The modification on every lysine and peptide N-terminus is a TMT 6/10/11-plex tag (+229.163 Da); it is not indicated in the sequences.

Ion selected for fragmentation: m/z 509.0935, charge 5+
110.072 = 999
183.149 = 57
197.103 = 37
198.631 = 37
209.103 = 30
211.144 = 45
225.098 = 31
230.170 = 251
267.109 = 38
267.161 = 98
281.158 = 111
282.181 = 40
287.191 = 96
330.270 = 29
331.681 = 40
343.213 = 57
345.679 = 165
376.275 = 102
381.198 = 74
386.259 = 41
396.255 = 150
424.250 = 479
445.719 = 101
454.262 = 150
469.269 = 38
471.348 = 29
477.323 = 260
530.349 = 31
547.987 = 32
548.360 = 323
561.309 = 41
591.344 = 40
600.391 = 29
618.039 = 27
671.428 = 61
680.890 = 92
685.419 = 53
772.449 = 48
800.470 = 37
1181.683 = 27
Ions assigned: 376.275 = y1 | 477.323 = y2 | 548.360 = y3 | 685.419 = y4 | 343.213 = y4²⁺ | 772.449 = y5 | 1181.683 = y9 | 591.344 = y9²⁺ | 618.039 = y13³⁺ | 287.191 = b1 | 424.250 = b2 | 561.309 = b3 | 281.158 = b3²⁺ | 345.679 = b4²⁺ | 381.198 = b5²⁺ | 445.719 = b6²⁺ | 680.890 = b8²⁺ | 454.262 = b8³⁺ | 547.987 = b11³⁺ | 530.349 = y3-H2O | 396.255 = a2 | 183.149 = int PL-CO | 197.103 = int SH-CO | 209.103 = int HA | 211.144 = int PL | 225.098 = int SH | 267.109 = int HE | 282.181 = int PLA | 471.348 = int LK | 600.391 = int ELK | 671.428 = int AELK | 110.072 = imm(H) | 230.170 = intact tag
What it could be:
1) GHHEAELKPLAQSHATK - 99%
PTMs: only the fixed ones
Chemical formula: C104[13C]12H188N29[15N]3O31
Calculated monoisotopic mass: 2540.4432 Da
Mass error: -4.7 ppm
Bonds covered: 13 of 16
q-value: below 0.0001
Protein's organism: Equus caballus
Residues whose order the peaks leave open: L7-K8, P9-A11

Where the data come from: Species: Equus caballus. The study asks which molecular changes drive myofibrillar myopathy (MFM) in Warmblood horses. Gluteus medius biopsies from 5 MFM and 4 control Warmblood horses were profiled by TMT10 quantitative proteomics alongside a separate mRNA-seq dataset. Sample conditions: strain: Warmblood; material: gluteus medius muscle; mixed groups: myofibrillar myopathy and control horses in one TMT10 set; extract: RIPA buffer protein extract, tryptic peptides. The protease here was trypsin. Instrument: Q Exactive HF.